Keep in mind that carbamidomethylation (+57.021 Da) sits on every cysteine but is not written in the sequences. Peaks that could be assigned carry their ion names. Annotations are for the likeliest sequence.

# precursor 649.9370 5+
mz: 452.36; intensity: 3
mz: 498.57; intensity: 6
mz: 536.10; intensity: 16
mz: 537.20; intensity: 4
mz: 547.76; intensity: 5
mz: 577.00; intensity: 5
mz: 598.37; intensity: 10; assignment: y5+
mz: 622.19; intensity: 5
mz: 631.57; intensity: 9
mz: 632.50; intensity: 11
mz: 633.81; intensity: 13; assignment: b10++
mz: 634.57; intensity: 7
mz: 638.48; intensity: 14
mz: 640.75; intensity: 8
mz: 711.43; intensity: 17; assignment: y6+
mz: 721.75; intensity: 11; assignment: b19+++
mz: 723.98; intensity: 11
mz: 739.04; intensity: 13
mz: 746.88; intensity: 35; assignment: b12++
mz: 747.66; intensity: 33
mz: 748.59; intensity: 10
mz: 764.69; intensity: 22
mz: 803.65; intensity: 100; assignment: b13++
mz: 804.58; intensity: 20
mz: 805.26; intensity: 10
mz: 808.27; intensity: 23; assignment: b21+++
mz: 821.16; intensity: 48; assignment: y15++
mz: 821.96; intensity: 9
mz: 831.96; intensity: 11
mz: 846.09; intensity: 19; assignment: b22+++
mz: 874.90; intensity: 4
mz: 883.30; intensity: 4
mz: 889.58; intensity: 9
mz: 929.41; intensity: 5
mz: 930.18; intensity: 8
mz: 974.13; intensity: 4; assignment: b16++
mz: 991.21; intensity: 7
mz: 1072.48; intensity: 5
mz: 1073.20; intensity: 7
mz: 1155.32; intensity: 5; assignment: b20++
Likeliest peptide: K[Label:13C(6)15N(2)]LEHQDR[Label:13C(6)15N(4)]IDIPELPEDAGSFLIIHQGEQ - 90%
Mods: a heavy SILAC label on K1 and a heavy SILAC label on R7; Error: +0.1 ppm; Backbone bonds with an ion: 9 of 27; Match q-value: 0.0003; Precursor neutral mass: 3244.649 Da

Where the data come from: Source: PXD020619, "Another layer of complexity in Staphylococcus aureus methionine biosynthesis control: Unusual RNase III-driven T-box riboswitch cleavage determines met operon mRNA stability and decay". The analysed material came from Staphylococcus aureus subsp. aureus str. Newman. Conditions of this sample: strain: Newman; material: cells; medium: chemically defined medium without methionine; treatment: methionine addition after methionine deprivation; dose: 10 mM methionine. The proteins were cleaved with trypsin. MS2 resolution: low (0.5 m/z tolerance).